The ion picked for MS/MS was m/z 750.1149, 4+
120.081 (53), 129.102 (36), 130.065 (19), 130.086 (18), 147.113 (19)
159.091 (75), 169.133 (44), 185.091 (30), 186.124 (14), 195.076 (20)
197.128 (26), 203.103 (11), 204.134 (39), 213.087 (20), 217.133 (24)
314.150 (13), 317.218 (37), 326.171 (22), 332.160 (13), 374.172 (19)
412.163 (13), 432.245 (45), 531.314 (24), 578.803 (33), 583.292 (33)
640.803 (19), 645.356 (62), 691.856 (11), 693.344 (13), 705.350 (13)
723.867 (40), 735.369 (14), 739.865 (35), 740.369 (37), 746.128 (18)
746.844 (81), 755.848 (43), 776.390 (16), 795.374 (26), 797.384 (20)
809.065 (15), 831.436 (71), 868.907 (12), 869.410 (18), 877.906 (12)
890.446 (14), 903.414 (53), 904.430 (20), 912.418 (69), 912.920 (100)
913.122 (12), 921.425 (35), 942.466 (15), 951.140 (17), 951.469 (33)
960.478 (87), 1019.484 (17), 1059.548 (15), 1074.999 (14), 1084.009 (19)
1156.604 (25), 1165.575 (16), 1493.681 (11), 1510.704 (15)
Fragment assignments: 147.113 y1 +K, 204.134 y2 +G, 317.218 y3 +L, 432.245 y4 +D, 531.314 y5 +V, 645.356 y6 +N, 831.436 y7 +W, 960.478 y8 +E, 1059.548 y9 +V, 1156.604 y10 +P, 578.803 y10^2+, 1510.704 b13, 755.848 b13^2+, 877.906 b15^2+ +PF, 921.425 b16^2+ +S, 1019.484 b18^2+ +PV, 1084.009 b19^2+ +E, 129.102 y1-18, 130.086 y1-17, 186.124 y2-18, 942.466 y8-18, 735.369 y13-18^2+, 213.087 b2-18, 746.844 b13-18^2+, 795.374 b14-18^2+, 868.907 b15-18^2+, 912.418 b16-18^2+, 912.920 b16-17^2+, 1074.999 b19-18^2+, 203.103 a2, 169.133 internal PV-28, 185.091 internal SP, 197.128 internal PV, 314.150 internal PFS-18, 326.171 internal PVE, 332.160 internal PFS, 374.172 internal PFE, 120.081 Imm-F, 159.091 Imm-W, 869.410 b15-18^2+ iso1
Top candidate: ETDPFEVVHRGQDPFSPVEWNVDLGK (probable)
Chemical formula: C135H197N35O43
Mass error: +0.0 ppm
Matched intensity: 72%
Protein's organism: Trichoplusia ni
Neutral mass: 2996.430 Da
Order taken from the database: E1-D13, P14-F15

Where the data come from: The sample is from Trichoplusia ni. Sample details: strain: High Five cells; material: purified recombinant human UBR4/KCMF1/CALM1 complex with copurified insect proteins; extract: HisTrap affinity and size-exclusion purification. Protease: trypsin. How were the spectra acquired? On Orbitrap Exploris 480, using HCD.